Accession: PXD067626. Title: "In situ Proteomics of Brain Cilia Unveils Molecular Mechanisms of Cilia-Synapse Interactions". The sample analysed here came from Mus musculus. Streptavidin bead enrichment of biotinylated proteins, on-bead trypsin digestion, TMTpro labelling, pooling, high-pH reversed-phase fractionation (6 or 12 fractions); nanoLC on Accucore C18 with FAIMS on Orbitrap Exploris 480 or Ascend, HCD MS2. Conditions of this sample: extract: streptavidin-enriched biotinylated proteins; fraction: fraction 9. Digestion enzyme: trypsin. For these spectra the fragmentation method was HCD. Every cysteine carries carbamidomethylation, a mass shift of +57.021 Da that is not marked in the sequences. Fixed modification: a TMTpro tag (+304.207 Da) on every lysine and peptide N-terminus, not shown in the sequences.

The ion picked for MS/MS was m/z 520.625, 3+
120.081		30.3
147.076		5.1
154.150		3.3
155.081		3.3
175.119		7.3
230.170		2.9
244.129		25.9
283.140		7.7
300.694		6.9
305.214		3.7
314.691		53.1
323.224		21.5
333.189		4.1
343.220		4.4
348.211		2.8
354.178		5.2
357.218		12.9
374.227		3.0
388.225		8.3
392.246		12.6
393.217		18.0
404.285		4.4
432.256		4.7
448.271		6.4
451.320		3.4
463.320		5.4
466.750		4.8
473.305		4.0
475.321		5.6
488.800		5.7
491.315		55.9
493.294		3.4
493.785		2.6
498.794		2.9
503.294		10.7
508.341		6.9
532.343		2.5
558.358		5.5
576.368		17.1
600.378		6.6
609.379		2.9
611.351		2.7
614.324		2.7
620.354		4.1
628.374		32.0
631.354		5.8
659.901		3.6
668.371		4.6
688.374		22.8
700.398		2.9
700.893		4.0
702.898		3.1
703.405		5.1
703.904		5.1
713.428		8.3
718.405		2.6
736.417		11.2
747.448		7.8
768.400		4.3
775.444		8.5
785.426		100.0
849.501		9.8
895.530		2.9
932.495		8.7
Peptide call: SVHFPGQAVGTR, probability 0.99
Molecular formula: C63[13C]7H111N19[15N]2O19; Calculated monoisotopic mass: 1558.8541 Da; Bond coverage: 10 of 11; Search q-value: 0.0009; Taxon: Mus musculus; Stretches of unproven order: G10-T11
Assignments: immonium F at 120.081, int. PG at 155.081, y1 at 175.119, int. PGQ at 283.140, cleaved tag at 305.214, b3^2 at 314.691, y3 at 333.189, int. PGQA at 354.178, b4^2 at 388.225, b1 at 392.246, y8^2 at 393.217, y4 at 432.256, a2 at 463.320, y9^2 at 466.750, b2-H2O at 473.305, b2 at 491.315, y5 at 503.294, a3 at 600.378, y6-NH3 at 614.324, b3 at 628.374, y6 at 631.354, y7 at 688.374, a4 at 747.448, y8-NH3 at 768.400, b4 at 775.444, y8 at 785.426, y9 at 932.495